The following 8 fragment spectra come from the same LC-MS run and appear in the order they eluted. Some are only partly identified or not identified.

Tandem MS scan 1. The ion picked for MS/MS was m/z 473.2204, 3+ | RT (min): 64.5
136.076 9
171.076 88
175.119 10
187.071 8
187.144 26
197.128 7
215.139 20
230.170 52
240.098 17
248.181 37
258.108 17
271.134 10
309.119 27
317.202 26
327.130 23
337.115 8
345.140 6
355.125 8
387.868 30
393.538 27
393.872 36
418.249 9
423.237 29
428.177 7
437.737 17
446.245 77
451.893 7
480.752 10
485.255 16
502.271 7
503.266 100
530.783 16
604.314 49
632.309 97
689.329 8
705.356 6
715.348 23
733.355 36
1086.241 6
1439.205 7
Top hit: not identified

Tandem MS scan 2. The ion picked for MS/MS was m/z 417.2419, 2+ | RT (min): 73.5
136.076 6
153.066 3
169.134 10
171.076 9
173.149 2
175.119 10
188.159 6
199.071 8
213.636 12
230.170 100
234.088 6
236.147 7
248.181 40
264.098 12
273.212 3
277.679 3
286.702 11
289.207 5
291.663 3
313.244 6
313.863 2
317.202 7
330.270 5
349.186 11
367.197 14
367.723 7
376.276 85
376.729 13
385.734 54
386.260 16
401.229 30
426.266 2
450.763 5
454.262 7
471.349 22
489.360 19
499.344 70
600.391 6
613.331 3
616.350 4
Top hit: no confident match

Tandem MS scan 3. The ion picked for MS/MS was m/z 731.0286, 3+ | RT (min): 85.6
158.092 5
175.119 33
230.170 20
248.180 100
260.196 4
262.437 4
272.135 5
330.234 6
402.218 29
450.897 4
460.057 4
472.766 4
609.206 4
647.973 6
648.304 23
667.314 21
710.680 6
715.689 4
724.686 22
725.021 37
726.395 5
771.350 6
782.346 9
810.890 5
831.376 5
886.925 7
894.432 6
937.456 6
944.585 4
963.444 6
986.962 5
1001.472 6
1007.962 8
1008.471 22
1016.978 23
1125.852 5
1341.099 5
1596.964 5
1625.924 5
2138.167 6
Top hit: not identified

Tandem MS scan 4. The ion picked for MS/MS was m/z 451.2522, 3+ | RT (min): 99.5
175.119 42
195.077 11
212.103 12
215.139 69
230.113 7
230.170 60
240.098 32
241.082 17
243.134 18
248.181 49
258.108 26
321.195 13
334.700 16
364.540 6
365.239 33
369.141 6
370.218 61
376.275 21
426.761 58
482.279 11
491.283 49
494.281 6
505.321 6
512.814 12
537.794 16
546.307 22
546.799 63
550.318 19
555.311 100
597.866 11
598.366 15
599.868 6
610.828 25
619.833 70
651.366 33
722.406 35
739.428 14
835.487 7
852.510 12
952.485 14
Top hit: no reliable match

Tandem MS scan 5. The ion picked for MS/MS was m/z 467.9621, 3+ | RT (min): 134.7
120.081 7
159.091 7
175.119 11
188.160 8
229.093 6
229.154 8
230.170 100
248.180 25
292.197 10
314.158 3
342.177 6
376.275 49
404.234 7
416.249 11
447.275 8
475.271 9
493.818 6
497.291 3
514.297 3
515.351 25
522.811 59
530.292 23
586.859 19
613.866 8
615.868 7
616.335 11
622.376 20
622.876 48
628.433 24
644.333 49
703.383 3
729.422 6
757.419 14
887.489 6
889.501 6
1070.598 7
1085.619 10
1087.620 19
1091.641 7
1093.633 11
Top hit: (tmt)-WNNLLRK(tmt)
Match confidence: probable
Next best: none
Monoisotopic mass: 1400.8658 Da
Error: -0.9 ppm
Assignments: 376.275 y1, 493.818 y6^2, 416.249 b1, 530.292 b2, 644.333 b3, 757.419 b4, 515.351 y2-NH3, 628.433 y3-NH3, 616.335 a3, 729.422 a4, 342.177 internal NNL, 159.091 imm. W, 230.170 tag ion

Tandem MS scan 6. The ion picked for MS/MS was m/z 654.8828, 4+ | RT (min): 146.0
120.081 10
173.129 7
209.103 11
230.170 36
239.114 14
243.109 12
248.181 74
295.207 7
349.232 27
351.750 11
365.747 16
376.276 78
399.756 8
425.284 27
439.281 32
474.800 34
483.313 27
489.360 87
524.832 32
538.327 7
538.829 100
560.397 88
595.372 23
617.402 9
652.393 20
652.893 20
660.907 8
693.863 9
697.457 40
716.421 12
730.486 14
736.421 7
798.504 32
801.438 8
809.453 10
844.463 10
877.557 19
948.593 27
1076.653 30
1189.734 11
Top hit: unassigned

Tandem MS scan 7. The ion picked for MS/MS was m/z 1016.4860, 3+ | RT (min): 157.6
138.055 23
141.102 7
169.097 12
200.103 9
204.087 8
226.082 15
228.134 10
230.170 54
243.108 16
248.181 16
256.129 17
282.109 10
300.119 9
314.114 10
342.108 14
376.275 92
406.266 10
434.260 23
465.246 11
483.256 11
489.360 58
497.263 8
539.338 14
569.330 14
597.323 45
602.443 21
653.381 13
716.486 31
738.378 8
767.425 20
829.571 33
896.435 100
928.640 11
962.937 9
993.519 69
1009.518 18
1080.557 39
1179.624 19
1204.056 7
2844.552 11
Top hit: unknown

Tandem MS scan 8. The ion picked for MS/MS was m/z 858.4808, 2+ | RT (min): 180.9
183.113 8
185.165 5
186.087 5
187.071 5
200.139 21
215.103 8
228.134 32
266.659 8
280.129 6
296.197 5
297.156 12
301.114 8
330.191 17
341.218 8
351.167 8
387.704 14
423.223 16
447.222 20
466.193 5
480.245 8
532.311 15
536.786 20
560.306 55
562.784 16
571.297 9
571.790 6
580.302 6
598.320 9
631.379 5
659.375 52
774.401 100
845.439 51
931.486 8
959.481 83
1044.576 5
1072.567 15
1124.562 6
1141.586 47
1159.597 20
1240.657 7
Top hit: unknown

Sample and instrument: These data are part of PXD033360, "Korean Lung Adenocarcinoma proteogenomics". The sample material stems from Homo sapiens. Sample conditions: material: lung tissue; clinical group: never-smoker lung adenocarcinoma without EGFR or ALK alteration; extract: tryptic peptides, high-pH reversed-phase fraction, global proteome; fraction: 7. Proteolysis was carried out with trypsin. Acquired on Q Exactive with HCD.